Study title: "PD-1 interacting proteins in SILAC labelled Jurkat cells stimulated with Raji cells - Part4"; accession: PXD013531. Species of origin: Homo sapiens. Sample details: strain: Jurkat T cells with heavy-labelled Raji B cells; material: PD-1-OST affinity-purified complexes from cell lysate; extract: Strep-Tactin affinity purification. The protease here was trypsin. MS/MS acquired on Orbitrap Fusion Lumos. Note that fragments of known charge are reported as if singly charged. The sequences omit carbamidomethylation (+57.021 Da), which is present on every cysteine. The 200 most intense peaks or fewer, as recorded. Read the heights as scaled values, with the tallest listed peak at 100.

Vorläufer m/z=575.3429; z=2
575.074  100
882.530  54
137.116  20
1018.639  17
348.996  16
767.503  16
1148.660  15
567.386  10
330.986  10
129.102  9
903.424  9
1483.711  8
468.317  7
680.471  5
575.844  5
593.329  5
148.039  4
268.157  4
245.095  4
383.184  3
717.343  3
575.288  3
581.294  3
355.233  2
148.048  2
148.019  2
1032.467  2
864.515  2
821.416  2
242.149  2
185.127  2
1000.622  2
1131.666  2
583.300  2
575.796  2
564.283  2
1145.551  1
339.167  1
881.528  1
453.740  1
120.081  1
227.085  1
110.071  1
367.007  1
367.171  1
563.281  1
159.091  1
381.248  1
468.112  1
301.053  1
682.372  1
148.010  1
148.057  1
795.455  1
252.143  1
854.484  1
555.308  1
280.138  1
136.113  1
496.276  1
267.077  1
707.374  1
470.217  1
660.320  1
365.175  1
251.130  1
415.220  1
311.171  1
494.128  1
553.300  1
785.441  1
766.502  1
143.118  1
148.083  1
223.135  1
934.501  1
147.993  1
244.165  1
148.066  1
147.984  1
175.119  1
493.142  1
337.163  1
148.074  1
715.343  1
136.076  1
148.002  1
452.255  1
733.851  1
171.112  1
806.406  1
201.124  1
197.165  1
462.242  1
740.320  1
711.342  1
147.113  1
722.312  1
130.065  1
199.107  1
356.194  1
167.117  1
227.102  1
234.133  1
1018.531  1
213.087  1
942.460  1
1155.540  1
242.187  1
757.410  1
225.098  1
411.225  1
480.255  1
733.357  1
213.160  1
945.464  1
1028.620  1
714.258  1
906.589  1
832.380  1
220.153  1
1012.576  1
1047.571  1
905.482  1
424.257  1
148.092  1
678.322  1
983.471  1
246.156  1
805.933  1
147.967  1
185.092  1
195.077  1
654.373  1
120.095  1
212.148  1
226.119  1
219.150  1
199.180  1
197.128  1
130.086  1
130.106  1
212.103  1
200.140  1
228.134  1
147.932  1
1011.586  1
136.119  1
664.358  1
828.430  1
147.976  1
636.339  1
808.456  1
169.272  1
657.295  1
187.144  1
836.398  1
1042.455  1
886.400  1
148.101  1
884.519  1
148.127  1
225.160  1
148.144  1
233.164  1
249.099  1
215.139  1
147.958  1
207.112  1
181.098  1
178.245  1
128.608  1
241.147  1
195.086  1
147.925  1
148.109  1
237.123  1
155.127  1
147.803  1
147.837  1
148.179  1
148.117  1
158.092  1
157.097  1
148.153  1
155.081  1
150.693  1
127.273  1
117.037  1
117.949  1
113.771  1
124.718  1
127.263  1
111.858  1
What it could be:
- MK[Label:13C(6)15N(2)]DSLVLLGR[Label:13C(6)15N(4)] (99%)
Elemental formula: C37[13C]12H90N8[15N]6O14S | Theoretical neutral mass: 1148.6706 Da | Mass error: +0.5 ppm | Bonds covered: 9 of 9 | Protein: Probable cytosolic iron-sulfur protein assembly protein CIAO1 (CIAO1, O76071) | Species: Homo sapiens | Residues the ladder does not order: none
Marked peaks: 185.13 y1, 242.15 y2, 355.23 y3, 468.32 y4, 567.39 y5, 680.47 y6, 767.50 y7, 882.53 y8, 1018.64 y9, 268.16 b2, 383.18 b3, 470.22 b4, 583.30 b5, 682.37 b6, 795.46 b7, 167.12 y1-H2O, 864.52 y8-H2O, 1000.62 y9-H2O, 251.13 b2-NH3, 365.18 b3-H2O, 664.36 b6-H2O, 555.31 a5, 654.37 a6, 143.12 LG-CO internal, 171.11 LG internal, 201.12 SL internal, 213.16 LV internal, 252.14 K[Label:13C(6)15N(2)]D internal, 415.22 DSLV internal